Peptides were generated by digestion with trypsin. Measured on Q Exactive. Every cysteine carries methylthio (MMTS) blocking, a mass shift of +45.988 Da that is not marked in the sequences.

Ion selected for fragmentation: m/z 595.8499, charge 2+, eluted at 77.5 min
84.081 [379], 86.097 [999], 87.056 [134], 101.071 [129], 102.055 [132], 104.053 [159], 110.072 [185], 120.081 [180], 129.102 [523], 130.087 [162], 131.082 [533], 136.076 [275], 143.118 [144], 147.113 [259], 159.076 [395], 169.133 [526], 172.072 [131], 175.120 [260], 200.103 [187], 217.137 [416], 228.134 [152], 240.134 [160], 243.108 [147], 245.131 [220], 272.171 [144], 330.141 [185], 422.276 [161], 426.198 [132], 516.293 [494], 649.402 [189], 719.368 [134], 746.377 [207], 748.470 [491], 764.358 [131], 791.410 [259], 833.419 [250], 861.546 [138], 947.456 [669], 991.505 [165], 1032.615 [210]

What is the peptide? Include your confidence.
#1 SAGNIVQVFKK (secure, 99%)

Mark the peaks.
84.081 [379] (imm K-NH3), 86.097 [999] (imm L/I), 87.056 [134] (imm N), 101.071 [129] (imm Q), 102.055 [132] (?), 104.053 [159] (?), 110.072 [185] (?), 120.081 [180] (imm F), 129.102 [523] (y1-H2O), 130.087 [162] (y1-NH3), 131.082 [533] (a2), 136.076 [275] (?), 143.118 [144] (?), 147.113 [259] (y1), 159.076 [395] (b2), 169.133 [526] (?), 172.072 [131] (?), 175.120 [260] (?), 200.103 [187] (?), 217.137 [416] (?), 228.134 [152] (?), 240.134 [160] (?), 243.108 [147] (internal-AGN), 245.131 [220] (?), 272.171 [144] (?), 330.141 [185] (b4), 422.276 [161] (y3), 426.198 [132] (b5-NH3), 516.293 [494] (?), 649.402 [189] (y5), 719.368 [134] (?), 746.377 [207] (?), 748.470 [491] (y6), 764.358 [131] (?), 791.410 [259] (?), 833.419 [250] (?), 861.546 [138] (y7), 947.456 [669] (?), 991.505 [165] (?), 1032.615 [210] (y9)

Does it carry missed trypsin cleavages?
1 altogether: after K10.

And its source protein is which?
DNA-directed RNA polymerase II subunit RPB2 (RPB2, P08518), residues 218 to 228.

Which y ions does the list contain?
y1, y3, y5, y6, y7 and y9.

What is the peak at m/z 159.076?
m/z 159.076 is due to b2, that is, the first 2 residues (SA), charge 1+.